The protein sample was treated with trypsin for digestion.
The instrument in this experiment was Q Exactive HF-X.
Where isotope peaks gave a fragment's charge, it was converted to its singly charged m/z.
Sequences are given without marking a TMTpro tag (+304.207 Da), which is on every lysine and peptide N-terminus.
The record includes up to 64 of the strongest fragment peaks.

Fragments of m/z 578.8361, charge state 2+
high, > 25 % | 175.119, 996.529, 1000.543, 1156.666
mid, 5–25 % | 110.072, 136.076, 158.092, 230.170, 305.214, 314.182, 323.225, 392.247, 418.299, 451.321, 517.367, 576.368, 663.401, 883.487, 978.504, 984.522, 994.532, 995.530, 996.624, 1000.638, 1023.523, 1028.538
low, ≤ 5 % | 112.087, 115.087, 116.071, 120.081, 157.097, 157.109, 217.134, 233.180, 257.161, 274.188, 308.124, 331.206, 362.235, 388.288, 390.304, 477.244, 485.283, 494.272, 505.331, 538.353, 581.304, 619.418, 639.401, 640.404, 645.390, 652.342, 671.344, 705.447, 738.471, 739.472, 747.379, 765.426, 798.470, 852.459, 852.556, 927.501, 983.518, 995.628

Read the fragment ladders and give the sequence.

A neutral mass of 1155.658 Da follows from the precursor at m/z 578.8361 with charge 2+.

Series: y; read from: C-terminus; start: water plus a proton (19.018):
y1 175.119: +156.101 = R
y2 274.188: +99.069 = V
y3 331.206: +57.018 = G
y4 494.272: +163.066 = Y
y5 581.304: +87.032 = S
y6 652.342: +71.038 = A
y7 765.426: +113.084 = L/I
From the last y ion to the intact peptide (MH+): 391.24 = S with the terminal +304.21

From a start of one proton (1.007), the b ions read from the N-terminal end:
b1 392.247: +391.240 = S with the terminal +304.21
b2 505.331: +113.084 = L/I
b3 576.368: +71.037 = A
b4 663.401: +87.033 = S
b6 883.487: +220.086 = maybe G + Y; order not shown
Gap between the last b ion and the whole peptide (MH+, less water): 255.17 = maybe R + V; order not shown

It matches SLASYGVR, which is 1155.657 Da by calculation. Note that the steps do not separate L from I.

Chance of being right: 0.99
Marked peaks: 112.087: imm R-NH3 | 136.076: imm Y | 157.109: y1-H2O | 158.092: y1-NH3 | 175.119: y1 | 257.161: y2-NH3 | 274.188: y2 | 305.214: whole tag | 308.124: int(SYG) | 314.182: y3-NH3 | 331.206: y3 | 392.247: b1 | 477.244: y4-NH3 | 494.272: y4 | 505.331: b2 | 576.368: b3 | 581.304: y5 | 645.390: b4-H2O | 652.342: y6 | 663.401: b4 | 765.426: y7 | 883.487: b6 | 1156.666: parent